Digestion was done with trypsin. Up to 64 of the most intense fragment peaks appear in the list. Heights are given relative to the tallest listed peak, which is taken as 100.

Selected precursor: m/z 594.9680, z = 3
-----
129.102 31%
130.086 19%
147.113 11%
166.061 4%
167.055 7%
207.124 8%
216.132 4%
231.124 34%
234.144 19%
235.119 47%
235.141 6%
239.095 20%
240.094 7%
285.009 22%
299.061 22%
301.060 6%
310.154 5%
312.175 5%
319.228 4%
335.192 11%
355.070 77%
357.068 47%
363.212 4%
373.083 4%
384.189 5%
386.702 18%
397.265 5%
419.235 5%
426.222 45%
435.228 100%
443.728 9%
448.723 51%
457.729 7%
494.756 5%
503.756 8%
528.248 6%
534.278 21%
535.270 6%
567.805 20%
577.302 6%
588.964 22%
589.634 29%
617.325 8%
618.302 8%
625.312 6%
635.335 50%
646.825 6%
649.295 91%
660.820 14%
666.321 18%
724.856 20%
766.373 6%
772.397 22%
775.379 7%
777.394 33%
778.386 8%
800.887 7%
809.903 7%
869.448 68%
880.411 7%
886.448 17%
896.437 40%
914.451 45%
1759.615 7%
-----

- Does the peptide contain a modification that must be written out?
  No, none.

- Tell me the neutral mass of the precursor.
  1781.882 Da, which is the difference m/z − 1.00728 multiplied by 3.

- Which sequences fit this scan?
  VYRDDKHPHTAQTSK [99%]

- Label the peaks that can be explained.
  129.102 → y1-H2O
130.086 → y1-NH3
147.113 → y1
207.124 → internal HP-CO
216.132 → y2-H2O
234.144 → y2
235.119 → internal HP
235.141 → a2
310.154 → internal HTA
335.192 → y3
363.212 → internal KHP
386.702 → y7 2+
419.235 → b3
426.222 → y8-H2O 2+
435.228 → y8 2+
448.723 → b7-H2O 2+
457.729 → b7 2+
494.756 → y9-H2O 2+
503.756 → y9 2+
567.805 → y10 2+
588.964 → precursor-H2O 3+
617.325 → y6-H2O
618.302 → y6-NH3
625.312 → b10 2+
635.335 → y6
649.295 → b5
660.820 → b11 2+
724.856 → b12 2+
766.373 → b13-H2O 2+
772.397 → y7
775.379 → b13 2+
777.394 → b6
869.448 → y8
886.448 → a7
896.437 → b7-H2O
914.451 → b7

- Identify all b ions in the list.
  b3, b5, b6, b7, b10, b11, b12 and b13.

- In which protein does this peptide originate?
  Large ribosomal subunit protein uL13 (rplM, P56038, Helicobacter pylori), residues 123 to 137.

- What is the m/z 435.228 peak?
  What appears at m/z 435.228 is y8 2+, namely the last 8 residues (PHTAQTSK), charge 2+.